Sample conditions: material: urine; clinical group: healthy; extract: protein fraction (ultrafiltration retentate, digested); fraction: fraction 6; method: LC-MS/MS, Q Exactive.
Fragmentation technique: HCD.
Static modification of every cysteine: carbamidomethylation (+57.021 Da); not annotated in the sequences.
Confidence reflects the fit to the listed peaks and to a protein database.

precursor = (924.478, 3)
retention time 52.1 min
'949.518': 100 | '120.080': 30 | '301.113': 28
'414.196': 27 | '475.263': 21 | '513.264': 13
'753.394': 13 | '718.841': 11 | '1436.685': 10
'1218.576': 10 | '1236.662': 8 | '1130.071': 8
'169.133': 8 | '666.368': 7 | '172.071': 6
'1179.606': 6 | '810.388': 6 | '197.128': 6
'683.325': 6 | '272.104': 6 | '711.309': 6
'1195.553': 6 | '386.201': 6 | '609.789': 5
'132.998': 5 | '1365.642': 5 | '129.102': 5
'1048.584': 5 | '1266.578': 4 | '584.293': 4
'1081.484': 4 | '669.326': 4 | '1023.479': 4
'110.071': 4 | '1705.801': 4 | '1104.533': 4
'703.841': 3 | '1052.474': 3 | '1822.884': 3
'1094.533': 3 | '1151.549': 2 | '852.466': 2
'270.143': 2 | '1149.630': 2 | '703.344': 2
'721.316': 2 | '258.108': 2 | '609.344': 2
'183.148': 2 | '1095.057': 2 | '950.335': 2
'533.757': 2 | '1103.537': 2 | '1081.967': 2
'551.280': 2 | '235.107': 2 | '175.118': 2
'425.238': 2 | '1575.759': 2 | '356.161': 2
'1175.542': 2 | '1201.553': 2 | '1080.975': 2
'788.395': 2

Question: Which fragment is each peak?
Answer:
y1+ 175.118
y5+ 609.344
y6+ 666.368
y7+ 753.394
y8+ 852.466
y9+ 949.518
y9++ 475.263
y10+ 1048.584
y11+ 1149.630
y12+ 1236.662
y21++ 1130.071
y22++ 1179.606
b2+ 172.071
b3+ 301.113
b4+ 414.196
b5+ 513.264
b6+ 584.293
b10+ 1103.537
b11+ 1218.576
b11++ 609.789
b12+ 1365.642
b12++ 683.325
b13+ 1436.685
b13++ 718.841
b17+ 1822.884
b11-NH3+ 1201.553
b16-H2O+ 1705.801
a4+ 386.201
int. VP-CO 169.133
int. VP 197.128
H immonium 110.071
F immonium 120.080

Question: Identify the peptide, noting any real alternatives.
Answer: (carb)-GAEIVADTFRDFAVSTVPVSGPSHLR
Probability: 99%
Other possibilities: none

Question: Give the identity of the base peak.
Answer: m/z 949.518 is labelled y9+, which refers to the last 9 residues (PVSGPSHLR), charge 1+.